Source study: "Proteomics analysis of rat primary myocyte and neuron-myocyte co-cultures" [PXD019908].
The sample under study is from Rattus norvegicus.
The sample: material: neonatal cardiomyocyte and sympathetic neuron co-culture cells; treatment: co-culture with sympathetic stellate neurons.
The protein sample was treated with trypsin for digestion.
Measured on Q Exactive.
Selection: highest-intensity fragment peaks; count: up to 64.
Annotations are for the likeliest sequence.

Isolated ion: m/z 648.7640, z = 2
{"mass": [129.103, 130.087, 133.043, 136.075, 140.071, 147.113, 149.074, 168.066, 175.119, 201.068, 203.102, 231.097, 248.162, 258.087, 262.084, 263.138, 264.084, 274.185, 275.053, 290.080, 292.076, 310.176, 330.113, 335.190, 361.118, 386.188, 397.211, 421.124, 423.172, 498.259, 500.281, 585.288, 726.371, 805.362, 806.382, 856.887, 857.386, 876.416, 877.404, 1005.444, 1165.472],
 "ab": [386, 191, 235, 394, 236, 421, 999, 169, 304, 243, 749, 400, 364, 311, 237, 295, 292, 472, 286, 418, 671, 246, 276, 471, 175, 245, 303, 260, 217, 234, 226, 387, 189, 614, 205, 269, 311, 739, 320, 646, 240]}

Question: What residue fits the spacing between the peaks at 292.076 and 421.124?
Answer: Spacing 129.048 -> glutamate (E), residue mass 129.043.

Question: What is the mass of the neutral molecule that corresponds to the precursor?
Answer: 1295.513 Da, where the mass equals 2 times (m/z − 1.00728).

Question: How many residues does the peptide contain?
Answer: The peptide has 11 residues.

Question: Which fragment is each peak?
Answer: 147.11: y1 | 310.18: y2 | 397.21: y3 | 498.26: y4 | 585.29: y5 | 805.36: y7 | 876.42: y8 | 1005.44: y9 | 1165.47: y10 | 292.08: b2 | 421.12: b3 | 129.10: y1-H2O | 130.09: y1-NH3 | 264.08: a2 | 361.12: C(cam)EA internal | 133.04: immonium C(cam) | 136.08: immonium Y

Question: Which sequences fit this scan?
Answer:
#1 MC(cam)EAGYSTSYK 99%